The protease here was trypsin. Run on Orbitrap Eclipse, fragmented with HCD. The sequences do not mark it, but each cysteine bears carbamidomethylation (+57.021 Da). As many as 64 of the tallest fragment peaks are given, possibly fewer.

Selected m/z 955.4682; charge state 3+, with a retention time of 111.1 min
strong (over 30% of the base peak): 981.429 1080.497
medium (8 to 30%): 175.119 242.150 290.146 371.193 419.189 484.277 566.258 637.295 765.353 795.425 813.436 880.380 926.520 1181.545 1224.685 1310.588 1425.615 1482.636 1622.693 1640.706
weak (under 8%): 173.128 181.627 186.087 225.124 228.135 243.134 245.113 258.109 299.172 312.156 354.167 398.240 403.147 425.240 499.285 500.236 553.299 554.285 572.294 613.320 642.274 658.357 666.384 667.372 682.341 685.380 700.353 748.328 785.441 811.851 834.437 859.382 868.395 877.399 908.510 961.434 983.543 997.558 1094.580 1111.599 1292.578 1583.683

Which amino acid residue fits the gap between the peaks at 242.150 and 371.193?
For a gap of 129.043, the match is glutamate (E), with residue mass 129.043.

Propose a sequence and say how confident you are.
1) LQELESLIANLGTGDETVTDQAFEDR (very strong, 99%)

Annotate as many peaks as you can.
y_1+ at 175.119; internal AN at 186.087; b_2-NH3+ at 225.124; internal NL at 228.135; b_2+ at 242.150; internal EL at 243.134; internal QE at 258.109; y_2+ at 290.146; internal IAN at 299.172; b_3-NH3+ at 354.167; b_3+ at 371.193; internal TGDE at 403.147; y_3+ at 419.189; b_4+ at 484.277; internal QELE at 500.236; y_4+ at 566.258; b_5+ at 613.320; y_5+ at 637.295; b_6-H2O+ at 682.341; b_6+ at 700.353; y_6-NH3+ at 748.328; y_6+ at 765.353; a_7+ at 785.441; b_7-H2O+ at 795.425; y_15-H2O++ at 811.851; b_7+ at 813.436; y_16-H2O++ at 868.395; y_16++ at 877.399; y_7+ at 880.380; b_8-H2O+ at 908.510; b_8+ at 926.520; y_18-NH3++ at 961.434; y_8+ at 981.429; b_9+ at 997.558; y_9+ at 1080.497; b_10-NH3+ at 1094.580; b_10+ at 1111.599; y_10+ at 1181.545; b_11+ at 1224.685; y_11-H2O+ at 1292.578; y_11+ at 1310.588; y_12+ at 1425.615; y_13+ at 1482.636; y_14+ at 1583.683; y_15-H2O+ at 1622.693; y_15+ at 1640.706